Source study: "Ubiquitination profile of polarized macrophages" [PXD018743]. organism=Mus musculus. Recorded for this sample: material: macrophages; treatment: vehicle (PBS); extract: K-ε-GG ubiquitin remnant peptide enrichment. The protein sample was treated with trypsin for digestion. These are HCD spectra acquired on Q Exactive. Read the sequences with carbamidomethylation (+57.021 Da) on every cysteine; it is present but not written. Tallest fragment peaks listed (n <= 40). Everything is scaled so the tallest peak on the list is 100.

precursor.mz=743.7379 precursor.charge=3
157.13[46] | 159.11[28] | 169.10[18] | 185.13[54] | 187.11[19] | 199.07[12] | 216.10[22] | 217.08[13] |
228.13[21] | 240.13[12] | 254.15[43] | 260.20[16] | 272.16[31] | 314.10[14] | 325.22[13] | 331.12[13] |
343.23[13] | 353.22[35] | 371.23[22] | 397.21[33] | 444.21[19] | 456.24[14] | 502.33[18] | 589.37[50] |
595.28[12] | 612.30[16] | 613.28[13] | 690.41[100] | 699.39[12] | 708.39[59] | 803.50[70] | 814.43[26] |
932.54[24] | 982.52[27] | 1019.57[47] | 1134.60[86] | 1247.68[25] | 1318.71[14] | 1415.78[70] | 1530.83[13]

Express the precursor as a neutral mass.
Take the m/z, subtract 1.00728, multiply what remains by 3, and you get 2228.192 Da.

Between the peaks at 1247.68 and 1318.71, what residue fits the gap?
Observed difference: 71.03. Matching residue: alanine (A). Residue mass: 71.04.

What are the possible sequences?
LASVLNTDPALDSELTSK(gg)LK (near certain, 99%)

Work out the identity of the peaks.
a2 = 157.13, internal SV-CO = 159.11, internal PA = 169.10, b2 = 185.13, internal SV = 187.11, internal TD-H2O = 199.07, internal NT = 216.10, internal TD = 217.08, internal LN = 228.13, b3-H2O = 254.15, y2 = 260.20, b3 = 272.16, internal NTD = 331.12, a4 = 343.23, b4-H2O = 353.22, b4 = 371.23, internal DPAL = 397.21, internal LNTD = 444.21, y3 = 502.33, y4 = 589.37, internal PALDSE = 613.28, y5 = 690.41, b7 = 699.39, y12 2+ = 708.39, y6 = 803.50, b8 = 814.43, y7 = 932.54, b10 = 982.52, y8 = 1019.57, y9 = 1134.60, y10 = 1247.68, y11 = 1318.71, y12 = 1415.78

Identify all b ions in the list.
b2, b3, b4, b7, b8 and b10.

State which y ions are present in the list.
y2, y3, y4, y5, y6, y7, y8, y9, y10, y11 and y12.

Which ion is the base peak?
The peak at m/z 690.41 comes from y5, that is, the last 5 residues (TSKLK), charge 1+.

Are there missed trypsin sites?
None present.